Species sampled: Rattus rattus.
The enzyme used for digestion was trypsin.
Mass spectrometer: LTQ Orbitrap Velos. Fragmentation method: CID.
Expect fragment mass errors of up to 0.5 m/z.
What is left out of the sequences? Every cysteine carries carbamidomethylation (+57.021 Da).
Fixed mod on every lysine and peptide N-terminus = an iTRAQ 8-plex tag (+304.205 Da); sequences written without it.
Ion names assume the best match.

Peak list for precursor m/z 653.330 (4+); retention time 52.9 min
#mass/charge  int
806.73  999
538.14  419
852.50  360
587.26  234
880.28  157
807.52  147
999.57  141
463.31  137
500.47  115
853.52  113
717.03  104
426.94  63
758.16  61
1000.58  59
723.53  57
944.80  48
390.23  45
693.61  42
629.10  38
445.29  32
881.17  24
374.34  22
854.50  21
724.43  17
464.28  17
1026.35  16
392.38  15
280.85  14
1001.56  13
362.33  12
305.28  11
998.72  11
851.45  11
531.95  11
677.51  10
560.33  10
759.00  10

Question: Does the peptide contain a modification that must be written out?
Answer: Nope.

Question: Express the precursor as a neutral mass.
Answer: M = (m/z − 1.00728) × 4 = 2609.291 Da.

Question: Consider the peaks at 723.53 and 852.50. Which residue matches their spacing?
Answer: It works out to 128.97, which fits glutamate (E) (residue mass 129.04).

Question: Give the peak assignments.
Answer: {"629.10": "y10(2+)", "693.61": "y11(2+) +E", "758.16": "y12(2+) +E", "806.73": "y13(2+) +P", "538.14": "y13(3+)", "880.28": "y14(2+) +F", "587.26": "y14(3+)", "944.80": "y15(2+) +E", "717.03": "y17(3+) +PY", "463.31": "b2 +SA", "723.53": "b4 +PY", "852.50": "b5 +E", "426.94": "b5(2+)", "999.57": "b6 +F", "500.47": "b6(2+)", "445.29": "b2-H2O", "464.28": "b2 M+1", "724.43": "b4 M+1", "853.52": "b5 M+1", "1000.58": "b6 M+1"}

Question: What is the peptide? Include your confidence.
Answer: SAPYEFPEESPIEQLEERR - 0.99

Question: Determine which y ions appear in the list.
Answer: y10, y11, y12, y13, y14, y15 and y17.

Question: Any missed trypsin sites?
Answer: Cleavage did not occur after R18; the total is 1.

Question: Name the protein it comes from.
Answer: AMP deaminase 2 (Ampd2, Q02356, Rattus norvegicus), residues 87 to 105.

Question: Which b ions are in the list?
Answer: b2, b4, b5 and b6.